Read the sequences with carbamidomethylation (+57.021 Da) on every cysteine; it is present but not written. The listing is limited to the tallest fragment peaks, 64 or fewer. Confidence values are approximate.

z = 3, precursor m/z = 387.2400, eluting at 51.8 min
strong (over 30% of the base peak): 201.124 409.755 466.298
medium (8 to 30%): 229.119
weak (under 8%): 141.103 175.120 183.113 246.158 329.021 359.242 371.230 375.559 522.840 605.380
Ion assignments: 175.120 [y1], 201.124 [a2], 229.119 [b2], 246.158 [y2], 359.242 [y3], 409.755 [y7++], 466.298 [y8++], 522.840 [y9++], 605.380 [y5]
Candidate sequences:
  DLLGRFVLAR | 99%
Formula: C53H90N16O13
Calculated monoisotopic mass: 1158.6873 Da
Error: +9.3 ppm
Share of listed intensity explained: 96%
Backbone bonds with an ion: 7 of 9
Protein's organism: Homo sapiens
Precursor neutral mass: 1158.698 Da
Order not shown by the fragments: G4-R5, F6-V7

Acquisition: Material from Homo sapiens was analysed. The peptides result from digestion with trypsin. Acquired with HCD fragmentation.